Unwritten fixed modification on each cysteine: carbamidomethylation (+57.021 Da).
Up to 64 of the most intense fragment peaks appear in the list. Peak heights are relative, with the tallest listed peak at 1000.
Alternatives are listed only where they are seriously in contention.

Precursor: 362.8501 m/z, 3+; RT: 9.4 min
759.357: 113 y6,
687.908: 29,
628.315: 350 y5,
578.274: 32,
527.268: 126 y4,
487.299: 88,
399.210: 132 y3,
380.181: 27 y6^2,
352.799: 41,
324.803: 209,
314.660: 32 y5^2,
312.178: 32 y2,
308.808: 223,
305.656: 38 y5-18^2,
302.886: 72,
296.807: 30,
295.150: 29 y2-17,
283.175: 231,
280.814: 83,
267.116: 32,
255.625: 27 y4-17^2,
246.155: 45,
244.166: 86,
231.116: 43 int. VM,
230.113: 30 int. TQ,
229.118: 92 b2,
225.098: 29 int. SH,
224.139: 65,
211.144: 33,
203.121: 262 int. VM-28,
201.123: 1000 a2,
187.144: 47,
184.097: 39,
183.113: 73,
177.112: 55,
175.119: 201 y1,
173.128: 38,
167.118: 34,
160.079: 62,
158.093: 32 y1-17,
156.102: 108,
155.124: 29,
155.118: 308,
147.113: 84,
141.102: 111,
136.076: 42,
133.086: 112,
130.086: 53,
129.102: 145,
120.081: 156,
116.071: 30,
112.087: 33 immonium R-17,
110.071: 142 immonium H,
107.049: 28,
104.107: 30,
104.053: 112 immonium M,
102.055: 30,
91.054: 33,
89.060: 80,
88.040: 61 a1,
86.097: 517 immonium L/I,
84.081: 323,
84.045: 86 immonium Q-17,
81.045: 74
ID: DIVMTQSHR
P(correct): 0.99
Molecular formula: C44H75N15O15S
Theoretical neutral mass: 1085.5288 Da
Explained intensity: 51%
Cleavages seen: 7 of 8
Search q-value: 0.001
Protein match: V(Kappa) gene product (A2NUE7)
Residues: 30-38
Cleavage: one end was not made by the enzyme
Residues the ladder does not order: D1-I2

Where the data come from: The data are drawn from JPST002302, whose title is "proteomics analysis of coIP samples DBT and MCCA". The sample was sourced from Mus musculus. Experimental condition: genotype: wild type; treatment: IgG control pull-down. Digest: trypsin. Measured on Q Exactive (HCD).